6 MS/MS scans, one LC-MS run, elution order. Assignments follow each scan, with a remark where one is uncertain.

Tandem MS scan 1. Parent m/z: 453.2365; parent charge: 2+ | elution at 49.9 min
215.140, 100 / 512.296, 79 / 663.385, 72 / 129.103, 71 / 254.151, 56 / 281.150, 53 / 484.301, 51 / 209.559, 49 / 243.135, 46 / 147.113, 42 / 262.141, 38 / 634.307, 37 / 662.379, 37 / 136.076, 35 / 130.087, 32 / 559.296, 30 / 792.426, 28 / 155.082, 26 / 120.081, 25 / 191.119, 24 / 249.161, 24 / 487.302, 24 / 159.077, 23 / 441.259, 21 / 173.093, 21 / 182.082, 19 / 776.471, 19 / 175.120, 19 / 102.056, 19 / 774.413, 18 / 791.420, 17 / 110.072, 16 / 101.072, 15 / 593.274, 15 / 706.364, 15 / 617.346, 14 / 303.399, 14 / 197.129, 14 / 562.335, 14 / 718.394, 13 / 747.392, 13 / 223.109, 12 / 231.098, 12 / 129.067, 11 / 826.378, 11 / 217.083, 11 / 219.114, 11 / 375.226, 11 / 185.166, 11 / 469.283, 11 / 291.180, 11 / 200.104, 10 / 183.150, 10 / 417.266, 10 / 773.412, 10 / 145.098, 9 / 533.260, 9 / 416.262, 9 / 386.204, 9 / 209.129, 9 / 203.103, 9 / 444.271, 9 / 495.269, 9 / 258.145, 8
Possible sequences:
1. GAAFGAAGQR, 45%
2. ASIEKDDK, 20%
More than one peptide fits the precursor and some of the fragments.
Observed mass: 904.458 Da
Peaks accounted for (top candidate):
215.140, 100 = n/a / 512.296, 79 = n/a / 663.385, 72 = n/a / 129.103, 71 = n/a / 254.151, 56 = n/a / 281.150, 53 = n/a / 484.301, 51 = n/a / 209.559, 49 = n/a / 243.135, 46 = n/a / 147.113, 42 = n/a / 262.141, 38 = n/a / 634.307, 37 = n/a / 662.379, 37 = n/a / 136.076, 35 = n/a / 130.087, 32 = n/a / 559.296, 30 = y6 / 792.426, 28 = n/a / 155.082, 26 = n/a / 120.081, 25 = immonium F / 191.119, 24 = n/a / 249.161, 24 = n/a / 487.302, 24 = n/a / 159.077, 23 = n/a / 441.259, 21 = n/a / 173.093, 21 = n/a / 182.082, 19 = n/a / 776.471, 19 = n/a / 175.120, 19 = y1 / 102.056, 19 = n/a / 774.413, 18 = n/a / 791.420, 17 = n/a / 110.072, 16 = n/a / 101.072, 15 = a2 / 593.274, 15 = n/a / 706.364, 15 = y7 / 617.346, 14 = n/a / 303.399, 14 = n/a / 197.129, 14 = n/a / 562.335, 14 = n/a / 718.394, 13 = n/a / 747.392, 13 = n/a / 223.109, 12 = n/a / 231.098, 12 = n/a / 129.067, 11 = b2 / 826.378, 11 = n/a / 217.083, 11 = n/a / 219.114, 11 = n/a / 375.226, 11 = n/a / 185.166, 11 = n/a / 469.283, 11 = n/a / 291.180, 11 = n/a / 200.104, 10 = b3 / 183.150, 10 = n/a / 417.266, 10 = n/a / 773.412, 10 = n/a / 145.098, 9 = n/a / 533.260, 9 = n/a / 416.262, 9 = n/a / 386.204, 9 = n/a / 209.129, 9 = n/a / 203.103, 9 = n/a / 444.271, 9 = n/a / 495.269, 9 = n/a / 258.145, 8 = n/a

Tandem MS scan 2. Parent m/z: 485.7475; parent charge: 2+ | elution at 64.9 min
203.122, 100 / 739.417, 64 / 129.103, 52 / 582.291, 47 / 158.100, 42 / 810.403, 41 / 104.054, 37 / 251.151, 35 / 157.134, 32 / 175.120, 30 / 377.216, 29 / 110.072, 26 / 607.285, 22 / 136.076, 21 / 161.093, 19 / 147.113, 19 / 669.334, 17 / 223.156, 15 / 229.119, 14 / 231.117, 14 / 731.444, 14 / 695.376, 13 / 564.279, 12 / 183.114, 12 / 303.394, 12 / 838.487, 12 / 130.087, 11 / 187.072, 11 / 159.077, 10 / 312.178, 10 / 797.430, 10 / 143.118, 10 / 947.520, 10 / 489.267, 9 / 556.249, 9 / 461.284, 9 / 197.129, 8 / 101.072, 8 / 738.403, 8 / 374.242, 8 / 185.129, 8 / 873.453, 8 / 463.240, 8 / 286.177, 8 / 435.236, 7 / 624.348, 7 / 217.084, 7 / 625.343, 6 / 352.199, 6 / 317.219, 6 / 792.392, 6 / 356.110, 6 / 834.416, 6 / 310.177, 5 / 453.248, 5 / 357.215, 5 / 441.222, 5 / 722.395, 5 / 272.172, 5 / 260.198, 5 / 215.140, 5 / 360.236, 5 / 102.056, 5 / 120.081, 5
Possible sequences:
1. HLTTEIDAA, 99%
Monoisotopic mass: 969.4767 Da; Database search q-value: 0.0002; Protein: Leucine-rich PPR motif-containing protein, mitochondrial (bsf, Q9VJ86); Taxon: Drosophila melanogaster; Observed mass: 969.480 Da; Stretches of unproven order: H1-L2
Peaks accounted for:
203.122, 100 = n/a / 739.417, 64 = n/a / 129.103, 52 = n/a / 582.291, 47 = b5 / 158.100, 42 = n/a / 810.403, 41 = b7 / 104.054, 37 = n/a / 251.151, 35 = b2 / 157.134, 32 = n/a / 175.120, 30 = n/a / 377.216, 29 = n/a / 110.072, 26 = immonium H / 607.285, 22 = n/a / 136.076, 21 = n/a / 161.093, 19 = y2 / 147.113, 19 = n/a / 669.334, 17 = n/a / 223.156, 15 = a2 / 229.119, 14 = n/a / 231.117, 14 = n/a / 731.444, 14 = n/a / 695.376, 13 = b6 / 564.279, 12 = b5-H2O / 183.114, 12 = n/a / 303.394, 12 = n/a / 838.487, 12 = n/a / 130.087, 11 = n/a / 187.072, 11 = n/a / 159.077, 10 = n/a / 312.178, 10 = n/a / 797.430, 10 = n/a / 143.118, 10 = n/a / 947.520, 10 = n/a / 489.267, 9 = n/a / 556.249, 9 = n/a / 461.284, 9 = n/a / 197.129, 8 = n/a / 101.072, 8 = n/a / 738.403, 8 = n/a / 374.242, 8 = n/a / 185.129, 8 = n/a / 873.453, 8 = n/a / 463.240, 8 = n/a / 286.177, 8 = n/a / 435.236, 7 = b4-H2O / 624.348, 7 = n/a / 217.084, 7 = n/a / 625.343, 6 = n/a / 352.199, 6 = b3 / 317.219, 6 = n/a / 792.392, 6 = b7-H2O / 356.110, 6 = n/a / 834.416, 6 = n/a / 310.177, 5 = n/a / 453.248, 5 = b4 / 357.215, 5 = n/a / 441.222, 5 = b8 2+ / 722.395, 5 = n/a / 272.172, 5 = n/a / 260.198, 5 = n/a / 215.140, 5 = n/a / 360.236, 5 = n/a / 102.056, 5 = immonium E / 120.081, 5 = n/a

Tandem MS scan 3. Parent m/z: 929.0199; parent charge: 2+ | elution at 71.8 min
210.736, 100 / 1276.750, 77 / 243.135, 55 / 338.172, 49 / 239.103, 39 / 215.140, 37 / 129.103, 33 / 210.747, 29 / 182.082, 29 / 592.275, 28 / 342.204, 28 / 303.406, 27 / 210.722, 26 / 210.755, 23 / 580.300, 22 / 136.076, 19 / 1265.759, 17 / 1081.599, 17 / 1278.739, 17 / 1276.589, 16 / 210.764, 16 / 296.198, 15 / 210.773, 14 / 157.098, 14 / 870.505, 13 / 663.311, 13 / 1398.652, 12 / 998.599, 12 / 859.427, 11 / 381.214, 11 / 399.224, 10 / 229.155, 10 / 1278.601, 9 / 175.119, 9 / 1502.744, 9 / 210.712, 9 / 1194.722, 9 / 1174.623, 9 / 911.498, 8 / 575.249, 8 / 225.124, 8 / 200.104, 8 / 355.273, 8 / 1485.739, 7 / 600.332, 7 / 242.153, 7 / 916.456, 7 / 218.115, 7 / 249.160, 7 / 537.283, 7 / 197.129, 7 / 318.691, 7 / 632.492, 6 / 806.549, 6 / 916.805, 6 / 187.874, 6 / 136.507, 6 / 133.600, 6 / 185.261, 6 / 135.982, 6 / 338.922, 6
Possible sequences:
1. KLISTANAAKPVAPYNQA, 90%
Monoisotopic mass: 1856.0156 Da; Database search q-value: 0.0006; Protein: RutC family protein UK114 (UK114, Q9V3W0); Taxon: Drosophila melanogaster; Observed mass: 1856.025 Da; Stretches of unproven order: K1-I3, S4-A9, P11-V12, P14-N16, Q17-A18
Peaks accounted for:
210.736, 100 = n/a / 1276.750, 77 = n/a / 243.135, 55 = n/a / 338.172, 49 = n/a / 239.103, 39 = n/a / 215.140, 37 = n/a / 129.103, 33 = n/a / 210.747, 29 = n/a / 182.082, 29 = n/a / 592.275, 28 = y5 / 342.204, 28 = n/a / 303.406, 27 = n/a / 210.722, 26 = n/a / 210.755, 23 = n/a / 580.300, 22 = n/a / 136.076, 19 = immonium Y / 1265.759, 17 = b13 / 1081.599, 17 = n/a / 1278.739, 17 = n/a / 1276.589, 16 = n/a / 210.764, 16 = n/a / 296.198, 15 = n/a / 210.773, 14 = n/a / 157.098, 14 = n/a / 870.505, 13 = b9 / 663.311, 13 = y6 / 1398.652, 12 = n/a / 998.599, 12 = b10 / 859.427, 11 = y8 / 381.214, 11 = n/a / 399.224, 10 = n/a / 229.155, 10 = n/a / 1278.601, 9 = n/a / 175.119, 9 = n/a / 1502.744, 9 = y15 / 210.712, 9 = n/a / 1194.722, 9 = b12 / 1174.623, 9 = n/a / 911.498, 8 = n/a / 575.249, 8 = y5-NH3 / 225.124, 8 = n/a / 200.104, 8 = y2-H2O / 355.273, 8 = b3 / 1485.739, 7 = y15-NH3 / 600.332, 7 = n/a / 242.153, 7 = n/a / 916.456, 7 = n/a / 218.115, 7 = y2 / 249.160, 7 = n/a / 537.283, 7 = n/a / 197.129, 7 = n/a / 318.691, 7 = n/a / 632.492, 6 = n/a / 806.549, 6 = n/a / 916.805, 6 = n/a / 187.874, 6 = n/a / 136.507, 6 = n/a / 133.600, 6 = n/a / 185.261, 6 = n/a / 135.982, 6 = n/a / 338.922, 6 = n/a

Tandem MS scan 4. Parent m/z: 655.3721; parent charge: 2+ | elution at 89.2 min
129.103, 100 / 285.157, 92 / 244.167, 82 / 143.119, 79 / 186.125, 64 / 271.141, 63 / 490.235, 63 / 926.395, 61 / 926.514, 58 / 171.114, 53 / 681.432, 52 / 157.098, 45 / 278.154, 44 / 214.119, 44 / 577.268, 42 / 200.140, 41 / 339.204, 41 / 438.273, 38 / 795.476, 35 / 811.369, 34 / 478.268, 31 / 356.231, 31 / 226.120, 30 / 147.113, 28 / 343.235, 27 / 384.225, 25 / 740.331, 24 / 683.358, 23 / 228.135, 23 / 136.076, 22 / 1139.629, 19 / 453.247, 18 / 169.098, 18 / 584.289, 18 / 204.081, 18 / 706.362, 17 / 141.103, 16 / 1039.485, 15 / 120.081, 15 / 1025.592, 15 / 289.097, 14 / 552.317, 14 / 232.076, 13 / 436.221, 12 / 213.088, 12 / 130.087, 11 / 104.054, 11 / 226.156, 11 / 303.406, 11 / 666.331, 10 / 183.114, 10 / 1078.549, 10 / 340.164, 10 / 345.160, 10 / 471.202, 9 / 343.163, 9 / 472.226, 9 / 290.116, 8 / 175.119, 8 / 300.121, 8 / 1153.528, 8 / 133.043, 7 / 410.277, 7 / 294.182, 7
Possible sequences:
1. AVNVMNPQIVPK, 99%
Monoisotopic mass: 1308.7224 Da; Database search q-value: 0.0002; Protein: GEO09659p1 (Dmel\CG13220, Q6NP72); Taxon: Drosophila melanogaster; Observed mass: 1308.730 Da; Stretches of unproven order: A1-V2, P7-I9
Peaks accounted for:
129.103, 100 = y1-H2O / 285.157, 92 = b3 / 244.167, 82 = y2 / 143.119, 79 = a2 / 186.125, 64 = n/a / 271.141, 63 = n/a / 490.235, 63 = n/a / 926.395, 61 = n/a / 926.514, 58 = y8 / 171.114, 53 = b2 / 681.432, 52 = y6 / 157.098, 45 = n/a / 278.154, 44 = n/a / 214.119, 44 = n/a / 577.268, 42 = n/a / 200.140, 41 = n/a / 339.204, 41 = int(PQI) / 438.273, 38 = int(PQIV) / 795.476, 35 = y7 / 811.369, 34 = n/a / 478.268, 31 = n/a / 356.231, 31 = a4 / 226.120, 30 = n/a / 147.113, 28 = y1 / 343.235, 27 = y3 / 384.225, 25 = b4 / 740.331, 24 = n/a / 683.358, 23 = n/a / 228.135, 23 = n/a / 136.076, 22 = n/a / 1139.629, 19 = y10 / 453.247, 18 = int(NPQI) / 169.098, 18 = n/a / 584.289, 18 = n/a / 204.081, 18 = n/a / 706.362, 17 = n/a / 141.103, 16 = n/a / 1039.485, 15 = n/a / 120.081, 15 = n/a / 1025.592, 15 = y9 / 289.097, 14 = n/a / 552.317, 14 = n/a / 232.076, 13 = n/a / 436.221, 12 = n/a / 213.088, 12 = n/a / 130.087, 11 = y1-NH3 / 104.054, 11 = immonium M / 226.156, 11 = y2-H2O / 303.406, 11 = n/a / 666.331, 10 = n/a / 183.114, 10 = n/a / 1078.549, 10 = n/a / 340.164, 10 = int(NPQ) / 345.160, 10 = int(NVM) / 471.202, 9 = int(MNPQ) / 343.163, 9 = n/a / 472.226, 9 = n/a / 290.116, 8 = n/a / 175.119, 8 = n/a / 300.121, 8 = n/a / 1153.528, 8 = n/a / 133.043, 7 = n/a / 410.277, 7 = n/a / 294.182, 7 = n/a

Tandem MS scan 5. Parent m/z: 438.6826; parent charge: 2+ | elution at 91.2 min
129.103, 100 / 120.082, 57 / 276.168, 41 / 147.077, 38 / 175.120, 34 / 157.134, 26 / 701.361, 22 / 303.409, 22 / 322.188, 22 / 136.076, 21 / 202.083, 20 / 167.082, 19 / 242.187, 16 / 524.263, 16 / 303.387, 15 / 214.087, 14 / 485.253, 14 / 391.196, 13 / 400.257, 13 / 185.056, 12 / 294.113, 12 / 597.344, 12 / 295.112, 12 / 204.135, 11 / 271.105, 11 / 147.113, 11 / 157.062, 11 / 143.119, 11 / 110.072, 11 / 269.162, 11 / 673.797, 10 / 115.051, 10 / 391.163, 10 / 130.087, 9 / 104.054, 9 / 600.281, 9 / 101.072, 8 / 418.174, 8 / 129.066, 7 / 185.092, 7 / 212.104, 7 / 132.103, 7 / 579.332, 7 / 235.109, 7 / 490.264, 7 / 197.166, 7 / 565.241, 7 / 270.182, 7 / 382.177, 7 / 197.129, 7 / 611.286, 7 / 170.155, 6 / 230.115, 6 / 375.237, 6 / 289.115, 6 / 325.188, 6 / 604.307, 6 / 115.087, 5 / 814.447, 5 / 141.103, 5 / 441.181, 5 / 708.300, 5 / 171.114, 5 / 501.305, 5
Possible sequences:
1. SNSFFM[+15.9949]GA, 99%
Monoisotopic mass: 875.3484 Da; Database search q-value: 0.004; Protein: GM14349p (anon-WO0153538.36, Q9VAC1); Taxon: Drosophila melanogaster; Observed mass: 875.351 Da; Stretches of unproven order: S1-N2, G7-A8
Peaks accounted for:
129.103, 100 = n/a / 120.082, 57 = immonium F / 276.168, 41 = n/a / 147.077, 38 = y2 / 175.120, 34 = n/a / 157.134, 26 = n/a / 701.361, 22 = n/a / 303.409, 22 = n/a / 322.188, 22 = n/a / 136.076, 21 = n/a / 202.083, 20 = b2 / 167.082, 19 = n/a / 242.187, 16 = n/a / 524.263, 16 = n/a / 303.387, 15 = n/a / 214.087, 14 = n/a / 485.253, 14 = n/a / 391.196, 13 = n/a / 400.257, 13 = n/a / 185.056, 12 = b2-NH3 / 294.113, 12 = y3 / 597.344, 12 = n/a / 295.112, 12 = n/a / 204.135, 11 = n/a / 271.105, 11 = b3-H2O / 147.113, 11 = n/a / 157.062, 11 = n/a / 143.119, 11 = n/a / 110.072, 11 = n/a / 269.162, 11 = n/a / 673.797, 10 = n/a / 115.051, 10 = n/a / 391.163, 10 = n/a / 130.087, 9 = n/a / 104.054, 9 = immonium M / 600.281, 9 = n/a / 101.072, 8 = n/a / 418.174, 8 = b4-H2O / 129.066, 7 = y2-H2O / 185.092, 7 = n/a / 212.104, 7 = n/a / 132.103, 7 = n/a / 579.332, 7 = n/a / 235.109, 7 = n/a / 490.264, 7 = n/a / 197.166, 7 = n/a / 565.241, 7 = b5-H2O / 270.182, 7 = n/a / 382.177, 7 = int(SFF) / 197.129, 7 = n/a / 611.286, 7 = y6-CH4SO / 170.155, 6 = n/a / 230.115, 6 = y3-CH4SO / 375.237, 6 = n/a / 289.115, 6 = b3 / 325.188, 6 = n/a / 604.307, 6 = n/a / 115.087, 5 = n/a / 814.447, 5 = n/a / 141.103, 5 = n/a / 441.181, 5 = y4 / 708.300, 5 = n/a / 171.114, 5 = n/a / 501.305, 5 = n/a

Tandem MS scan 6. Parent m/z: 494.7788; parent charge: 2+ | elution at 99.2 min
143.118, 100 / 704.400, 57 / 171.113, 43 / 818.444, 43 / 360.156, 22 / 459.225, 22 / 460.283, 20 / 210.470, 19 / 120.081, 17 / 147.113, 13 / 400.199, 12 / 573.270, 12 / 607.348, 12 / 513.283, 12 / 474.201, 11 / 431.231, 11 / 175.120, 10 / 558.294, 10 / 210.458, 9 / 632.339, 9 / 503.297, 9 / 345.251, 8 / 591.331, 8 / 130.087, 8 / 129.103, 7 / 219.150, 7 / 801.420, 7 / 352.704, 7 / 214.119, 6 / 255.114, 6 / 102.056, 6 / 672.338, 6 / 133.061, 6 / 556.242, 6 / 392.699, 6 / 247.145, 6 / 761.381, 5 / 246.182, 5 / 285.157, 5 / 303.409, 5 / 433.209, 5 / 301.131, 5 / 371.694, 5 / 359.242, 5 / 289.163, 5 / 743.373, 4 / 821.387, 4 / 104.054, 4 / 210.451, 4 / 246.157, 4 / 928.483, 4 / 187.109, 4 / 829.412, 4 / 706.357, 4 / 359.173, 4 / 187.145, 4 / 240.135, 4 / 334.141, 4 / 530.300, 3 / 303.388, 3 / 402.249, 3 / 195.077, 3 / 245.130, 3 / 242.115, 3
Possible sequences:
1. AVNPFDVVK, 99%
Monoisotopic mass: 987.5389 Da; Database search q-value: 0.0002; Protein: Mitochondrial glutamate carrier 2 (GC1, Q9VGF7); Taxon: Drosophila melanogaster; Observed mass: 987.543 Da; Stretches of unproven order: A1-V2
Peaks accounted for:
143.118, 100 = a2 / 704.400, 57 = y6 / 171.113, 43 = b2 / 818.444, 43 = y7 / 360.156, 22 = int(PFD) / 459.225, 22 = int(PFDV) / 460.283, 20 = y4 / 210.470, 19 = n/a / 120.081, 17 = immonium F / 147.113, 13 = y1 / 400.199, 12 = n/a / 573.270, 12 = n/a / 607.348, 12 = y5 / 513.283, 12 = n/a / 474.201, 11 = int(NPFD) / 431.231, 11 = n/a / 175.120, 10 = n/a / 558.294, 10 = int(PFDVV) / 210.458, 9 = n/a / 632.339, 9 = n/a / 503.297, 9 = n/a / 345.251, 8 = y3 / 591.331, 8 = n/a / 130.087, 8 = y1-NH3 / 129.103, 7 = y1-H2O / 219.150, 7 = n/a / 801.420, 7 = y7-NH3 / 352.704, 7 = y6 2+ / 214.119, 6 = int(VN) / 255.114, 6 = n/a / 102.056, 6 = n/a / 672.338, 6 = n/a / 133.061, 6 = n/a / 556.242, 6 = n/a / 392.699, 6 = n/a / 247.145, 6 = n/a / 761.381, 5 = n/a / 246.182, 5 = y2 / 285.157, 5 = b3 / 303.409, 5 = n/a / 433.209, 5 = n/a / 301.131, 5 = n/a / 371.694, 5 = n/a / 359.242, 5 = n/a / 289.163, 5 = n/a / 743.373, 4 = b7 / 821.387, 4 = n/a / 104.054, 4 = n/a / 210.451, 4 = n/a / 246.157, 4 = n/a / 928.483, 4 = n/a / 187.109, 4 = n/a / 829.412, 4 = n/a / 706.357, 4 = n/a / 359.173, 4 = int(NPF) / 187.145, 4 = n/a / 240.135, 4 = n/a / 334.141, 4 = n/a / 530.300, 3 = n/a / 303.388, 3 = n/a / 402.249, 3 = n/a / 195.077, 3 = n/a / 245.130, 3 = int(PF) / 242.115, 3 = n/a

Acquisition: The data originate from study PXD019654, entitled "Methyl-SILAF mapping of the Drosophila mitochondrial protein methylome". This sample is of Drosophila melanogaster origin. enzyme=trypsin. The technique used to fragment the peptides was HCD.